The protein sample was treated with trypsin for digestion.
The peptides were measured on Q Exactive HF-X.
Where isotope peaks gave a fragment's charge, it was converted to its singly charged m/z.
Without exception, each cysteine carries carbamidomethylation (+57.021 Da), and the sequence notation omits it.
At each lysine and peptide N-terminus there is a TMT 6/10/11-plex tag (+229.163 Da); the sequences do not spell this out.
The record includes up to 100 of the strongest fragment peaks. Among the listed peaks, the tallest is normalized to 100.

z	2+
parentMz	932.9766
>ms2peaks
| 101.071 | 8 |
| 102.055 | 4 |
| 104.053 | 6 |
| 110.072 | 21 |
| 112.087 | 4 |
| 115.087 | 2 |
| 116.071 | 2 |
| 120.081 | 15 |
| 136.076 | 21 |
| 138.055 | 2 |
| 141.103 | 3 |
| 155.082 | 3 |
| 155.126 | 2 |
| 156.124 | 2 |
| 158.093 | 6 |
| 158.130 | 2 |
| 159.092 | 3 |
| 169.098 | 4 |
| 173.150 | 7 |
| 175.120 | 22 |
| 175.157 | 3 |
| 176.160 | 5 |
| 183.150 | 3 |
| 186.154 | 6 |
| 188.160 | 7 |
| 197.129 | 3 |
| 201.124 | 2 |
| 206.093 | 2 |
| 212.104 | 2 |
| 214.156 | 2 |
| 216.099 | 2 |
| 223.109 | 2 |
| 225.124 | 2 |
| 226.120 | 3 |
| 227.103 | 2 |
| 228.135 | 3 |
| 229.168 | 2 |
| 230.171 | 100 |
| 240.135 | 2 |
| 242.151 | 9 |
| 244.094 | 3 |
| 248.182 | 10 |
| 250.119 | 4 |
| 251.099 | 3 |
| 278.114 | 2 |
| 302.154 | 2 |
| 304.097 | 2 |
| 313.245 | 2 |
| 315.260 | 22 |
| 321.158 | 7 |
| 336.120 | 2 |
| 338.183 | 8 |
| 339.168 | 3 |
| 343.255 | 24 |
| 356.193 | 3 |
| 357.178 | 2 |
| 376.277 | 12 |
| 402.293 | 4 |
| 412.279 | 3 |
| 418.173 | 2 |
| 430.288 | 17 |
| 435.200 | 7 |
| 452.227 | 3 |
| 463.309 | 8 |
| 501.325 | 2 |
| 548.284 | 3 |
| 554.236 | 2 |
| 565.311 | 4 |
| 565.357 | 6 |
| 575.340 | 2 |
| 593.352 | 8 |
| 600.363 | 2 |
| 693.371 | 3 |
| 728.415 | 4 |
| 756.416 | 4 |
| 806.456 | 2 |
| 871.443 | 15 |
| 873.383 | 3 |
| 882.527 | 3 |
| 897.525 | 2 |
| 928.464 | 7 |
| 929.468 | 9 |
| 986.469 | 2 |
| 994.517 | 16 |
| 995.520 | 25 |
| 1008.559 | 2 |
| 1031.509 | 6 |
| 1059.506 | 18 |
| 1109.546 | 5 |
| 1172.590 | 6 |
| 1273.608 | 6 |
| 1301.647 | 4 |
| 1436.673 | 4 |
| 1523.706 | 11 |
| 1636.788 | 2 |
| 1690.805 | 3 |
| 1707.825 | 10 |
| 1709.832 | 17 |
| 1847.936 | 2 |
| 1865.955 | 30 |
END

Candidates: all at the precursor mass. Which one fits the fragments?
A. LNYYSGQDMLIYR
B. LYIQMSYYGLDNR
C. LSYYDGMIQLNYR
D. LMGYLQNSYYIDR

Choose C, LSYYDGMIQLNYR.

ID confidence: firm
Ions assigned: cleaved tag at 230.171; b1 at 343.255; y1 at 175.120; a1 at 315.260; Y immonium at 136.076; b7 at 1059.506; b2 at 430.288; y8 at 994.517; b5 at 871.443; b3 at 593.352; Q immonium at 101.071; y2 at 338.183; b6 at 928.464; y2-NH3 at 321.158; y3-NH3 at 435.200; a3 at 565.357; M immonium at 104.053; b8 at 1172.590; y1-NH3 at 158.093; a7 at 1031.509; y9 at 1109.546; R-NH3 immonium at 112.087; a2 at 402.293; b4 at 756.416; y4 at 565.311; y3 at 452.227; b2-H2O at 412.279; y5 at 693.371; y4-NH3 at 548.284; internal QLN at 356.193; y6 at 806.456; internal YDG at 336.120; internal DGM at 304.097; b3-H2O at 575.340; internal GMI at 302.154